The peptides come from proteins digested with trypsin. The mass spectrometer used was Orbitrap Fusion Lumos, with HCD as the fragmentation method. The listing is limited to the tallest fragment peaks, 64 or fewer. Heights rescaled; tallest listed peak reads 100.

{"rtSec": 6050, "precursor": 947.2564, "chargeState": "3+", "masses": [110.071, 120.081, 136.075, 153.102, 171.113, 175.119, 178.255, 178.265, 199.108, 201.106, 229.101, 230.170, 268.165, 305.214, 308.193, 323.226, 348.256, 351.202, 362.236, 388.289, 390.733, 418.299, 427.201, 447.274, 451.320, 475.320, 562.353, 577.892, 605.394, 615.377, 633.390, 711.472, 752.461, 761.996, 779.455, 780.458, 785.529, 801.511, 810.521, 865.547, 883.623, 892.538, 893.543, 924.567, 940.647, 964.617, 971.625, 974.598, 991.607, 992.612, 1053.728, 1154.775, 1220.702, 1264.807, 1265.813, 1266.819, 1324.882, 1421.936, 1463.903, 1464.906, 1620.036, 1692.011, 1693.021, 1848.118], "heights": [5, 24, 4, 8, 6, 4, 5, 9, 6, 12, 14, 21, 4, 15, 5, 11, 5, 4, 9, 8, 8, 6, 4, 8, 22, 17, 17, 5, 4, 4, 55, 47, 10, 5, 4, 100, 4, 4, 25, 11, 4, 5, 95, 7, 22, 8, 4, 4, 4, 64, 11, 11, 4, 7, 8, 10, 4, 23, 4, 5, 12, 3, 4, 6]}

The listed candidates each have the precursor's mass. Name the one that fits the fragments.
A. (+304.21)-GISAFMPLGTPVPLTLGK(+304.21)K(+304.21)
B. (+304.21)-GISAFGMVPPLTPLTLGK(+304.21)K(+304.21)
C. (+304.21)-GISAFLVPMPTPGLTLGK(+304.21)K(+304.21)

(+304.21)-GISAFLVPMPTPGLTLGK(+304.21)K(+304.21), listed as C.

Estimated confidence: 90%
Peaks accounted for:
| m/z | ion |
|---|---|
| 451.320 | y1 |
| 883.623 | y2 |
| 940.647 | y3 |
| 1053.728 | y4 |
| 1154.775 | y5 |
| 577.892 | y5²⁺ |
| 1324.882 | y7 |
| 1421.936 | y8 |
| 711.472 | y8²⁺ |
| 761.996 | y9²⁺ |
| 1620.036 | y10 |
| 810.521 | y10²⁺ |
| 1848.118 | y12 |
| 924.567 | y12²⁺ |
| 362.236 | b1 |
| 475.320 | b2 |
| 562.353 | b3 |
| 633.390 | b4 |
| 780.458 | b5 |
| 893.543 | b6 |
| 992.612 | b7 |
| 1220.702 | b9 |
| 801.511 | y10-H2O²⁺ |
| 615.377 | b4-H2O |
| 974.598 | b7-H2O |
| 605.394 | a4 |
| 752.461 | a5 |
| 865.547 | a6 |
| 964.617 | a7 |
| 171.113 | internal-GL |
| 199.108 | internal-PT |
| 201.106 | internal-PM-CO |
| 229.101 | internal-PM |
| 268.165 | internal-PGL |
| 427.201 | internal-PMPT |
| 120.081 | F immonium |
| 305.214 | cleaved tag |